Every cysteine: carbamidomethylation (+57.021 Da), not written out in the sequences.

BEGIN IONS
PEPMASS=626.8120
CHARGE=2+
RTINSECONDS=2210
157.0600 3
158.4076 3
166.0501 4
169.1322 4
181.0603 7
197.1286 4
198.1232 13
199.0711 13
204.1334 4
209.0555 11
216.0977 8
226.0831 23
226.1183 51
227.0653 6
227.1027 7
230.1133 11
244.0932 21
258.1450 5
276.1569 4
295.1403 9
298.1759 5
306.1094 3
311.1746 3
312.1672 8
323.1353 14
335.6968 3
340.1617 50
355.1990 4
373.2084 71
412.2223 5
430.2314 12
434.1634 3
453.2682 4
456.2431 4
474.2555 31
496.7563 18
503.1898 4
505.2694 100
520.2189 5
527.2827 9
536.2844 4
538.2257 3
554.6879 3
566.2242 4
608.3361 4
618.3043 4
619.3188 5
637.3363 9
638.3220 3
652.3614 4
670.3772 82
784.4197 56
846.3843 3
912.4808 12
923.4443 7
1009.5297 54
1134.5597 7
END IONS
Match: ENPQNPVTPEK (confidence 99%)
Formula: C53H85N15O20; Calculated monoisotopic mass: 1251.6095 Da; Precursor mass error: -0.1 ppm; Intensity explained: 80%; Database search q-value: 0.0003; Source protein: Cytochrome c peroxidase (cpx, O66533); Location: 42-52; Neutral mass: 1251.609 Da; Termini: one end was not made by the enzyme; Residues whose order the peaks leave open: E1-N2, P6-V7, E10-K11
Assigned peaks:
m/z 276.1569: y2
m/z 373.2084: y3
m/z 474.2555: y4
m/z 670.3772: y6
m/z 784.4197: y7
m/z 912.4808: y8
m/z 1009.5297: y9
m/z 505.2694: y9^2
m/z 244.0932: b2
m/z 258.1450: y2-H2O
m/z 355.1990: y3-H2O
m/z 456.2431: y4-H2O
m/z 652.3614: y6-H2O
m/z 496.7563: y9-NH3^2
m/z 226.0831: b2-H2O
m/z 227.0653: b2-NH3
m/z 323.1353: b3-H2O
m/z 566.2242: b5-NH3
m/z 216.0977: a2
m/z 618.3043: p-NH3^2
m/z 169.1322: int PV-CO
m/z 197.1286: int PV
m/z 198.1232: int PQ-CO
m/z 226.1183: int PQ
m/z 227.1027: int PE
m/z 298.1759: int PVT
m/z 340.1617: int NPQ
m/z 412.2223: int NPVT
m/z 536.2844: int PQNPV

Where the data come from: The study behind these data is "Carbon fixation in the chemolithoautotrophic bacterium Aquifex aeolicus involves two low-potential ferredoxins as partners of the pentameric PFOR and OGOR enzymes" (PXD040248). The sample under study is from Aquifex aeolicus. Sample details: strain: VF5; material: cells; medium: SME mineral medium with thiosulfate under H2/CO2; time: late exponential phase; extract: total protein extract (5% SDS), S-Trap digestion. Digestion was done with trypsin. Fragmentation: HCD; instrument: Q Exactive.